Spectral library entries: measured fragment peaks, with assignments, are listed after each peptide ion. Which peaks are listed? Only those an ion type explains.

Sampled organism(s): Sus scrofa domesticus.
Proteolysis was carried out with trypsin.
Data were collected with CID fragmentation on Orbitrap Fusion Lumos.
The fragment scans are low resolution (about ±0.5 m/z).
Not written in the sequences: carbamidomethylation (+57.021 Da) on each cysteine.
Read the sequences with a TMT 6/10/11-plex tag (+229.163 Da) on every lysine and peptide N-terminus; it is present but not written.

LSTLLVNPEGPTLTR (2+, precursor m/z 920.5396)
531.34	16	b3
644.42	100	b4 or y6
757.54	65	b5
856.43	57	b6
857.47	13	b6 M+1
870.47	70	y8
911.33	23	precursor-H2O 2+
970.56	58	b7
971.55	17	b7 M+1
984.42	45	y9
1083.53	43	y10
1196.68	66	y11
1410.69	13	y13
1497.73	46	y14
Conf.: near certain